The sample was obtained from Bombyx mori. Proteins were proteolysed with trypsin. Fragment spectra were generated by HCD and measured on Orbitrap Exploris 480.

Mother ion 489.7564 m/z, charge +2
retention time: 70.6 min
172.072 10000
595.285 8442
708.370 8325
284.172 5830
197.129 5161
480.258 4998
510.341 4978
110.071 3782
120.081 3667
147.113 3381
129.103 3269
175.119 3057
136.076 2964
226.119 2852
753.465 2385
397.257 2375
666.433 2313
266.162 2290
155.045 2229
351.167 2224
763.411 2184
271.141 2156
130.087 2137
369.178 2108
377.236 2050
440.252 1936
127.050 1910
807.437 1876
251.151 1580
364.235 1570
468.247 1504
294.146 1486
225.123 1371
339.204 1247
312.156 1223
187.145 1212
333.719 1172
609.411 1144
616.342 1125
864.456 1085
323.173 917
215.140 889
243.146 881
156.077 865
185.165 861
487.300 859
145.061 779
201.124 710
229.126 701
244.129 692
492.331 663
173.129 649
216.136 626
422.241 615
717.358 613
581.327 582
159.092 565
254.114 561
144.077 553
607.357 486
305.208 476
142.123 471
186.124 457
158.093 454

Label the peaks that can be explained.
y1 (175.119); y4 (480.258); y5 (595.285); y6 (708.370); y7 (807.437); b2 (172.072); b3 (271.141); y1-NH3 (158.093); b2-NH3 (155.045); b3-NH3 (254.114); a2 (144.077); a3 (243.146); immonium F (120.081)

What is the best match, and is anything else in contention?
GNVLDSFAR
Chance of being right: 0.99
Other contenders: n/a

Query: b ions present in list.
b2 and b3.

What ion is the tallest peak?
The ion observed at m/z 172.072 is b2. It represents the first 2 residues (GN), charge 1+.

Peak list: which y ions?
y1, y4, y5, y6 and y7.

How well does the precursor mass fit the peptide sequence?
Calculation gives m/z 489.7538, hence an error of +5.3 ppm.